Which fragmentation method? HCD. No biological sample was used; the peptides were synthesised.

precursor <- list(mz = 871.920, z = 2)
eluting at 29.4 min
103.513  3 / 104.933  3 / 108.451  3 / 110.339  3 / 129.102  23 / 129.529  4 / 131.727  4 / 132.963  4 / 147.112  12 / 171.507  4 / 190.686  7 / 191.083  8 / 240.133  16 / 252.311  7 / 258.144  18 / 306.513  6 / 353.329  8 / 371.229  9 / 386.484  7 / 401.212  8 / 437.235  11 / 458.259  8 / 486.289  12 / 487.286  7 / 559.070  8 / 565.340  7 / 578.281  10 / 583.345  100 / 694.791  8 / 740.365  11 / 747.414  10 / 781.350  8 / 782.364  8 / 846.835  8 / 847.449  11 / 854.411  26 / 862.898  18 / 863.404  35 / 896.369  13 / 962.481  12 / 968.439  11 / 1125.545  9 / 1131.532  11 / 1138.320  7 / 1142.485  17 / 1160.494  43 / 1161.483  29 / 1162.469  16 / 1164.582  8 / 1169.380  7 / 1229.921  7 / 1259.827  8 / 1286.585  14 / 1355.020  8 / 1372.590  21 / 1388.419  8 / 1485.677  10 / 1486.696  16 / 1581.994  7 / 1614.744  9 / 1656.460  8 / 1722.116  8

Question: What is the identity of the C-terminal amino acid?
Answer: Lysine (K).

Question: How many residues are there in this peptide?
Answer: Residue count: 14.

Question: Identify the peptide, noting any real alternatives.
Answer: KELSC(cam)YDTYPPLEK
Est. probability: 0.99
Next best: none

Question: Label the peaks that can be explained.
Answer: y1-H2O at 129.102, y1 at 147.112, b2-H2O at 240.133, b2 at 258.144, b3 at 371.229, PPLE internal at 437.235, b4 at 458.259, y4 at 486.289, y5-H2O at 565.340, y5 at 583.345, b6 at 781.350, y7 at 847.449, precursor-H2O(2+) at 862.898, precursor-NH3(2+) at 863.404, b7 at 896.369, y8 at 962.481, y9 at 1125.545, b9-H2O at 1142.485, b9 at 1160.494, y11 at 1372.590, y12 at 1485.677, y13 at 1614.744

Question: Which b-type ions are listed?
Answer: b2, b3, b4, b6, b7 and b9.

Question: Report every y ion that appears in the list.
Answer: y1, y4, y5, y7, y8, y9, y11, y12 and y13.